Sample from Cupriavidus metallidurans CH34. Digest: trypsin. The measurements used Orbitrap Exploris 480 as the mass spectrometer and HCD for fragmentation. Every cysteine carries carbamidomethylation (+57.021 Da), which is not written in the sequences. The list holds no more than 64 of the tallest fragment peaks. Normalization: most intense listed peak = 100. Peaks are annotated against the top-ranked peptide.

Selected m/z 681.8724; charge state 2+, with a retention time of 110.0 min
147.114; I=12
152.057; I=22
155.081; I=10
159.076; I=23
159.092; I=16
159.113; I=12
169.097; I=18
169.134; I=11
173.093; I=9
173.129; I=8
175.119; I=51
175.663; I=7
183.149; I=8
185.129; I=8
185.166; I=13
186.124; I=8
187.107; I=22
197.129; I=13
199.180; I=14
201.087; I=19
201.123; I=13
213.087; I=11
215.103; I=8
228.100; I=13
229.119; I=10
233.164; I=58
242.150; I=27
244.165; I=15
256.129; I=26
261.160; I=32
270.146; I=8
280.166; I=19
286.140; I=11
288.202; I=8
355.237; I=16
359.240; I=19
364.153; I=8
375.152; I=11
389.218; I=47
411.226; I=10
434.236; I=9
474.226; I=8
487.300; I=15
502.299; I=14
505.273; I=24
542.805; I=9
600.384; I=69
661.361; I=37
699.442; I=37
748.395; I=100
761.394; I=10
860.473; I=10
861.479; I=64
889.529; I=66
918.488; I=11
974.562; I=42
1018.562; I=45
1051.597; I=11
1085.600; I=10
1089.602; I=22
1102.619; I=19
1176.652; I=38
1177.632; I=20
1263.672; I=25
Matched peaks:
| m/z | ion |
|---|---|
| 159.092 | immonium W |
| 159.113 | a_2 |
| 169.097 | b_2-H2O |
| 175.119 | y_1 |
| 187.107 | b_2 |
| 256.129 | b_3-H2O |
| 288.202 | y_2 |
| 359.240 | y_3 |
| 375.152 | internal-SSAE |
| 474.226 | b_5 |
| 487.300 | y_4 |
| 600.384 | y_5 |
| 699.442 | y_6 |
| 889.529 | y_7 |
| 1018.562 | y_8 |
| 1089.602 | y_9 |
| 1176.652 | y_10 |
| 1263.672 | y_11 |
Peptide: VSSAEW[Trp->Kynurenin]VLQALR 0.90
Modifications: oxidation to kynurenine on W6
Error: -0.0 ppm
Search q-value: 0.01
Protein match: Glutathione-dependent peroxiredoxin (Rmet_3122, Q1LIN2)
Protein positions: 156-167
Protein's organism: Cupriavidus metallidurans
Observed mass: 1361.730 Da
Residues the ladder does not order: none